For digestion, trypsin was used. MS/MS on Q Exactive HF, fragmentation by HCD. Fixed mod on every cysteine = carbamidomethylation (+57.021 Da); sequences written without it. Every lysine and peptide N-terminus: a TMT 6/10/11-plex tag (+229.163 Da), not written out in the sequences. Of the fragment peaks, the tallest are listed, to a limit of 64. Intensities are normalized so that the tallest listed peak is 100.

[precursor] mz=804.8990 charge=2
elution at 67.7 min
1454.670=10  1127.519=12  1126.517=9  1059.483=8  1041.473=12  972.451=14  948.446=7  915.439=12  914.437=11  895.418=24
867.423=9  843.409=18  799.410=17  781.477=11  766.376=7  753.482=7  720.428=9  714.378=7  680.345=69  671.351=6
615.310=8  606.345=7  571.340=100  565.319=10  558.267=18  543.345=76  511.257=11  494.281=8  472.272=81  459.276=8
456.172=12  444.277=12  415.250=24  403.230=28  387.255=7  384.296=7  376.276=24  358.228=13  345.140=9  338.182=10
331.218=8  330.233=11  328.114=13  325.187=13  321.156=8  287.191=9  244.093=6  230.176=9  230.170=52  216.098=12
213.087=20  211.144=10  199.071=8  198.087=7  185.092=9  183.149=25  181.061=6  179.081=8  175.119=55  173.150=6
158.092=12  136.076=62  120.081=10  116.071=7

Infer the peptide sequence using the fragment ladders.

Converting the precursor at m/z 804.8990 (2+) to neutral mass gives 1607.783 Da.

y ladder as read from the C-terminus, with water plus a proton (19.018) as the base:
y1 175.119: +156.101 = R
y3 403.230: +228.111 = maybe D + L/I, or E + V, or M + P; order not shown
y5 615.310: +212.080 = maybe D + P; order not shown
y6 714.378: +99.068 = V
Gap between the last y ion and the whole peptide (MH+): 894.41 = a stretch that the mass alone does not identify

In the b series, reading runs from the N-terminus and begins at a proton (1.007):
b1 358.228: +357.221 = Q with the terminal +229.16
b2 459.276: +101.048 = T
b3 606.345: +147.069 = F
b4 766.376: +160.031 = C(+57.02)
b5 895.418: +129.042 = E

These steps get as far as QTFCEV[gap 212.080][gap 228.111]R, leaving the gaps open.

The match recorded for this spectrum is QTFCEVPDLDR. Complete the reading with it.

PD accounts for the 212.080 gap (calc. 212.080).
LD accounts for the 228.111 gap (calc. 228.111).
Peptide mass: 1607.782 Da (calculated).

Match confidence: near certain
Fragment annotation: {"y1": 175.119, "y3": 403.230, "y5": 615.310, "y6": 714.378, "b1": 358.228, "b2": 459.276, "b3": 606.345, "b4": 766.376, "b5": 895.418, "y1-NH3": 158.092, "a1": 330.233, "a5": 867.423, "imm. F": 120.081, "tag ion": 230.170}